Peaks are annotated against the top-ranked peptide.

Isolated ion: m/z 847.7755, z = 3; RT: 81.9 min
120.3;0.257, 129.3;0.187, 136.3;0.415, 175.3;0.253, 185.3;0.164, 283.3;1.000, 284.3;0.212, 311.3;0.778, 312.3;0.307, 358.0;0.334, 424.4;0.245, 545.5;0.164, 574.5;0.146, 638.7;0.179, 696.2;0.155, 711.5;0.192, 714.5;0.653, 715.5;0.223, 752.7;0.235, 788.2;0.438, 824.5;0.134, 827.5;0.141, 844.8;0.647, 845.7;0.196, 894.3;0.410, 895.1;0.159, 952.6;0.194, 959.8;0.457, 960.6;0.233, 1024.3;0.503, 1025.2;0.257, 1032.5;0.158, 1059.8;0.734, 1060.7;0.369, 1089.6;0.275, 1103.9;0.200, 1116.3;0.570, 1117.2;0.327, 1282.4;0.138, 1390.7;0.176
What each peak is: 283.3 [a2], 311.3 [b2], 1059.8 [y18++], 844.8 [y14++], 1116.3 [y19++], 1024.3 [y17++], 959.8 [y16++], 788.2 [y13++], 136.3 [Y immonium], 894.3 [y15++], 312.3 [y2], 1089.6 [y8], 175.3 [y1], 424.4 [b3], 752.7 [y12++], 952.6 [y7], 711.5 [y5], 638.7 [y10++], 1390.7 [y11], 545.5 [y8++], 696.2 [y11++], 574.5 [y4], 824.5 [y6]
Proposed sequence: FYLAEMVIAIDSVHQLHYVHR
Est. probability: 0.99
Modifications: none
Calculated monoisotopic mass: 2540.2998 Da
Precursor mass error: +1.9 ppm
Explained intensity: 67%
Bonds covered: 17 of 20
Protein's organism: Homo sapiens
Observed mass: 2540.305 Da

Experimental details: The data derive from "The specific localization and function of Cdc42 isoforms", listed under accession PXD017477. Derived from Homo sapiens. Conditions of this sample: strain: HEK; material: cell lysate; extract: GFP-Trap immunoprecipitation, on-bead trypsin/LysC digest; time: 2 days after transfection. Peptides were generated by digestion with trypsin. How were the spectra acquired? On Orbitrap Fusion, using HCD. Expect fragment mass errors of up to 0.5 m/z.